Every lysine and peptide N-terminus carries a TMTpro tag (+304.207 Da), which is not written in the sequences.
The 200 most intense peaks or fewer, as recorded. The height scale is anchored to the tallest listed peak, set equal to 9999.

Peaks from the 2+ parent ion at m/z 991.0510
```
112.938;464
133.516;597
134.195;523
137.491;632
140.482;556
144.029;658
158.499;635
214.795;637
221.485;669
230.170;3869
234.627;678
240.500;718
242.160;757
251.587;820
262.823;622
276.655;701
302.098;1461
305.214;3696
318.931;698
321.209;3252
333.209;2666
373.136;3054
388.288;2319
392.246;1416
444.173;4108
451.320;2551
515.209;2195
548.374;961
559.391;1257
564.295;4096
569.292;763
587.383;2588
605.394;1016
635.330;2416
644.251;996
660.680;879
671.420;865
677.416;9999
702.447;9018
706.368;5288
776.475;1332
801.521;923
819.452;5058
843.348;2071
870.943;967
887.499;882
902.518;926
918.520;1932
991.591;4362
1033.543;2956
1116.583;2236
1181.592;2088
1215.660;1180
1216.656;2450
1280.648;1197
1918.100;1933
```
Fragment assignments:
* 548.374 = y2
* 605.394 = y3
* 702.447 = y4
* 801.521 = y5
* 392.246 = b1
* 564.295 = b3
* 635.330 = b4
* 706.368 = b5
* 819.452 = b6
* 918.520 = b7
* 1033.543 = b8
* 587.383 = y3-H2O
* 1116.583 = b9-CH4SO
* 1215.660 = b10-CH4SO
* 305.214 = cleaved tag
Top hit: SGDAAIVDM[Oxidation]VPGKP
Reliability: 0.99
PTMs: oxidation on M9; Elemental formula: C74[13C]14H147N17[15N]4O27S; Theoretical neutral mass: 1980.0847 Da; Precursor error: +1.4 ppm; Matched intensity: 39%; Bond coverage: 11 of 13; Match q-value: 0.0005; From protein: Elongation factor 1-alpha 1 (Eef1a1, P10126); Residues: 396-409; Protein's organism: Mus musculus; Specificity: one end was not made by the enzyme; Residues whose order the peaks leave open: G2-D3, K13-P14

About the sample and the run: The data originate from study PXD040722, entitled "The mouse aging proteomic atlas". Sample organism: Mus musculus. Experimental condition: strain: C57BL/6J; genotype: wild type; mixed in run: ages 6, 15, 24 and 30 months. Digestion was done with trypsin. The peptides were measured on Orbitrap Fusion Lumos.